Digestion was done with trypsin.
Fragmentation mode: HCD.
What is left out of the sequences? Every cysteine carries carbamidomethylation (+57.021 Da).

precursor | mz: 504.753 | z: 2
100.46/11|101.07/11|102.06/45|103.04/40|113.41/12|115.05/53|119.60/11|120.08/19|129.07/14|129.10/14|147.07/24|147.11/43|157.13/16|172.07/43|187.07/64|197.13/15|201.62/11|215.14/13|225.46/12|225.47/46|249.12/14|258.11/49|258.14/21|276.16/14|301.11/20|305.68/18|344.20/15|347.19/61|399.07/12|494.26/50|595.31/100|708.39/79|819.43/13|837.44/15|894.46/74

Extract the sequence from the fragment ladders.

With a charge of 2+, the precursor at m/z 504.753 amounts to 1007.491 Da as a neutral molecule.

y ladder, read from the C-terminal end, beginning with water plus a proton (19.018):
y1 147.11: +128.09 = K
y2 276.16: +129.05 = E
y3 347.19: +71.03 = A
y4 494.26: +147.07 = F
y5 595.31: +101.05 = T
y6 708.39: +113.08 = L/I
y7 837.44: +129.05 = E
y8 894.46: +57.02 = G
Last y -> MH+ (whole peptide): 114.04 = possibly N, or G + G

b series, read from the N-terminus, starting from a proton (1.007):
b ion 115.05: +114.04 = possibly N, or G + G
b ion 172.07: +57.02 = G
b ion 301.11: +129.04 = E

These steps get as far as <114.04>GELTFAEK, leaving the gaps open. Leu and Ile weigh the same, so both are written L.

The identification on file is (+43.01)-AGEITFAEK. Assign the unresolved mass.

- (+43.01)-A: calculated 114.043, observed 114.04
Total: 1007.492 Da calculated, 1007.491 Da from the precursor.

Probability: 0.85
Labelled peaks:
* 595.31 = y5
* 708.39 = y6
* 894.46 = y8
* 187.07 = int. GE
* 347.19 = y3
* 115.05 = b1
* 494.26 = y4
* 102.06 = immonium E
* 172.07 = b2
* 147.11 = y1
* 258.14 = y2-H2O
* 301.11 = b3
* 120.08 = immonium F
* 197.13 = int. IT-H2O
* 837.44 = y7
* 276.16 = y2
* 129.10 = y1-H2O
* 249.12 = int. TF
* 819.43 = y7-H2O
* 215.14 = int. IT